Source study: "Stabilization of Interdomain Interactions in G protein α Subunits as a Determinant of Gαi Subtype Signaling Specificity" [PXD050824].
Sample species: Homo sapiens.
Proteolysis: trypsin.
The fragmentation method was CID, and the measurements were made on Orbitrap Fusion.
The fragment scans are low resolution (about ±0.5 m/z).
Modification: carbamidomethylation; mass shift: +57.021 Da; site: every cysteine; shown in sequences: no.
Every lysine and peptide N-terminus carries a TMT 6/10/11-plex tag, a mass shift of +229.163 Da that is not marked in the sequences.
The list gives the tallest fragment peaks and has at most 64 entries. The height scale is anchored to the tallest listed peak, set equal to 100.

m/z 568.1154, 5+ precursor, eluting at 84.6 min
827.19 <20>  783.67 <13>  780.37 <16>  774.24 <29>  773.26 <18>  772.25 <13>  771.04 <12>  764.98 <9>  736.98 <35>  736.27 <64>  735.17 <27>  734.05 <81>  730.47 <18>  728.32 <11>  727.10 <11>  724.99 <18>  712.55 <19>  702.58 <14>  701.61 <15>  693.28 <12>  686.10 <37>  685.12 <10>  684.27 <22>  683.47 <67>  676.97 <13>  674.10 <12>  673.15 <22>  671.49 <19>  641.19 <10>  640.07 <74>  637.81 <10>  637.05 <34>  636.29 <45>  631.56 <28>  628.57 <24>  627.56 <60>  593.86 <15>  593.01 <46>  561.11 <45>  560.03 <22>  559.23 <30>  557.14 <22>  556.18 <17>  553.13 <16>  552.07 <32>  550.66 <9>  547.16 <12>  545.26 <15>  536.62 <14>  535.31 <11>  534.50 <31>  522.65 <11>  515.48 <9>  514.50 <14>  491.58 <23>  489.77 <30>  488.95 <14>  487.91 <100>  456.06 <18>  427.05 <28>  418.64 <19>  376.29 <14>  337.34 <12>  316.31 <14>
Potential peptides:
  RASEFPGPLSVTSHGRPEAPGTK, 99%
Modifications: only the fixed ones
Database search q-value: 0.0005
From protein: Protein FAM171A1 (FAM171A1, Q5VUB5)
Protein's organism: Homo sapiens
Observed mass: 2835.541 Da
Residues whose order the peaks leave open: R1-G7, H14-A19, G21-T22
Assigned peaks: 376.29 -> y1, 487.91 -> b7++, 534.50 -> y3, 535.31 -> y3 isotope, 536.62 -> b8++, 552.07 -> y14+++, 593.01 -> b9++, 631.56 -> y4, 640.07 -> y10++, 683.47 -> y11++, 686.10 -> b11++, 734.05 -> y12++, 736.27 -> b19+++ or b12++, 780.37 -> b13++, 783.67 -> y13++, 827.19 -> y14++